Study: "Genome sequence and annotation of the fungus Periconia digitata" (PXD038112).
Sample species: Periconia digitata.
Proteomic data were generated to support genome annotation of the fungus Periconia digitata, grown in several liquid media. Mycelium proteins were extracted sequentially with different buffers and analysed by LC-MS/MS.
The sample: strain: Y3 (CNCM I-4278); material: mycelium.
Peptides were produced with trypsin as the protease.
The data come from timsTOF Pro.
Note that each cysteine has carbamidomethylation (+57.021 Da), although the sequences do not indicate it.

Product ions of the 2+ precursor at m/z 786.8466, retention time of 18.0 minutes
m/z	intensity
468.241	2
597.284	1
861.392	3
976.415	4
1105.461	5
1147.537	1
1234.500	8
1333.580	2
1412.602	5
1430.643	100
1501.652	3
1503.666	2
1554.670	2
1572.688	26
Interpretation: AAPVEEDDEEAELR, 99%
Mods: none; Cleavages seen: 7 of 13; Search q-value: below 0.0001; Protein: Vacuolar-sorting protein SNF7 (PDIGIT_LOCUS726, A0A9W4U1I2); Taxon: Periconia digitata; Neutral mass: 1571.679 Da
Ions assigned: 1430.643 (y12); 1572.688 (p); 1234.500 (y10); 1105.461 (y9); 1412.602 (y12-H2O); 976.415 (y8); 861.392 (y7); 1501.652 (y13); 468.241 (b5); 1333.580 (y11); 597.284 (b6)